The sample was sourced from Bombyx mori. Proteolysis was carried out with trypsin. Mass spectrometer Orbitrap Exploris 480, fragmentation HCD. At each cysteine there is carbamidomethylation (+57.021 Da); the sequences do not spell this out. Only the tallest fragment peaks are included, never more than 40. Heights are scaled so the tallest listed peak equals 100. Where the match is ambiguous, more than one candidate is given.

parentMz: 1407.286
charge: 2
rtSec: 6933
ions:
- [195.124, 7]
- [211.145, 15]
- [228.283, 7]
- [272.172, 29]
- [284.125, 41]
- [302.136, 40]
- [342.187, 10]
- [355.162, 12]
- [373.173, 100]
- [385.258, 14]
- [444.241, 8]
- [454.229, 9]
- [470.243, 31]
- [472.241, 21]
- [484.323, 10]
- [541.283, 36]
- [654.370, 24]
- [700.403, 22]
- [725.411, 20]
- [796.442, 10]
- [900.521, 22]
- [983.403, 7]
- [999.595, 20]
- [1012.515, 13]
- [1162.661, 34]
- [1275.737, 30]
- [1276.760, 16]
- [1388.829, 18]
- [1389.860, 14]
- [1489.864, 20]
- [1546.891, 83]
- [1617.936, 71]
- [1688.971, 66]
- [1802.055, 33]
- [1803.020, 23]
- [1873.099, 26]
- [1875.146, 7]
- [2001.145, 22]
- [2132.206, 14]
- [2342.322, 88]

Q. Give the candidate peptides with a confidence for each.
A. DSVAVPIMQALAAGTLLYVTVSEVLPR
Certainty: secure, 99%

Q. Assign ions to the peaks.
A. {"y2": 272.172, "y3": 385.258, "y4": 484.323, "y6": 700.403, "y8": 900.521, "y9": 999.595, "y10": 1162.661, "y11": 1275.737, "y12": 1388.829, "y13": 1489.864, "y14": 1546.891, "y15": 1617.936, "y16": 1688.971, "y17": 1802.055, "y18": 1873.099, "y19": 2001.145, "y20": 2132.206, "y22": 2342.322, "b3": 302.136, "b4": 373.173, "b5": 472.241, "b10": 1012.515, "b3-H2O": 284.125, "b4-H2O": 355.162, "b5-H2O": 454.229, "internal PI": 211.145, "internal PIM": 342.187, "internal PIMQ": 470.243, "internal PIMQA": 541.283, "internal PIMQAL": 654.370}

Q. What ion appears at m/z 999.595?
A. What appears at m/z 999.595 is y9, namely the last 9 residues (VTVSEVLPR), charge 1+.

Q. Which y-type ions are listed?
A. y2, y3, y4, y6, y8, y9, y10, y11, y12, y13, y14, y15, y16, y17, y18, y19, y20 and y22.

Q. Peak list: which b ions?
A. b3, b4, b5 and b10.